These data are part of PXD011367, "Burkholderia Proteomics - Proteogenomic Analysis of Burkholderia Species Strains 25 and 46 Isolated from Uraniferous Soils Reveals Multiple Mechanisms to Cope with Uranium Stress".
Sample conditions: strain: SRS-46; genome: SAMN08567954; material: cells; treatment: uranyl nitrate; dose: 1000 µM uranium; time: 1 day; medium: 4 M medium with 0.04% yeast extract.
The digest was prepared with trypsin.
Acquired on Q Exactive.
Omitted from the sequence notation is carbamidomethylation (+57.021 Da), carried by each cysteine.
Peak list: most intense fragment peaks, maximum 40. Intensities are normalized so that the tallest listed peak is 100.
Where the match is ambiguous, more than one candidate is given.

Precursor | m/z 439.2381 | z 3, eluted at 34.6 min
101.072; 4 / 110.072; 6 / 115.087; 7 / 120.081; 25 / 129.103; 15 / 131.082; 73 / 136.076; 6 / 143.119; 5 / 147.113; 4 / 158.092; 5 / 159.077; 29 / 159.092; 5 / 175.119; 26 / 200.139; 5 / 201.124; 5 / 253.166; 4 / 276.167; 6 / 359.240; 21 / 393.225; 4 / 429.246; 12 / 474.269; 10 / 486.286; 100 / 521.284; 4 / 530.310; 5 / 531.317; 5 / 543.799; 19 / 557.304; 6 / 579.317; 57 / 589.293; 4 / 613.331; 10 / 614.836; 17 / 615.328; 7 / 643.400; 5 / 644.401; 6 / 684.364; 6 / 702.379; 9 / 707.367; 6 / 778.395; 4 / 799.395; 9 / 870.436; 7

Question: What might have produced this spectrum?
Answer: SAADLRLDDALR
Estimated probability: 99%

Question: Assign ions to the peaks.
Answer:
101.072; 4 unassigned / 110.072; 6 unassigned / 115.087; 7 unassigned / 120.081; 25 unassigned / 129.103; 15 unassigned / 131.082; 73 a(2)+ / 136.076; 6 unassigned / 143.119; 5 unassigned / 147.113; 4 unassigned / 158.092; 5 y(1)-NH3+ / 159.077; 29 b(2)+ / 159.092; 5 unassigned / 175.119; 26 y(1)+ / 200.139; 5 unassigned / 201.124; 5 unassigned / 253.166; 4 unassigned / 276.167; 6 unassigned / 359.240; 21 y(3)+ / 393.225; 4 unassigned / 429.246; 12 unassigned / 474.269; 10 y(4)+ / 486.286; 100 y(8)++ / 521.284; 4 unassigned / 530.310; 5 unassigned / 531.317; 5 unassigned / 543.799; 19 y(9)++ / 557.304; 6 unassigned / 579.317; 57 y(10)++ / 589.293; 4 y(5)+ / 613.331; 10 unassigned / 614.836; 17 y(11)++ / 615.328; 7 unassigned / 643.400; 5 unassigned / 644.401; 6 unassigned / 684.364; 6 y(6)-H2O+ / 702.379; 9 y(6)+ / 707.367; 6 unassigned / 778.395; 4 unassigned / 799.395; 9 unassigned / 870.436; 7 unassigned

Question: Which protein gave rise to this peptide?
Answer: phospholipase C (WJ33_01510, A0A124R6Y5, Burkholderia ubonensis), residues 51 to 62; number of other genes with the same peptide: 12.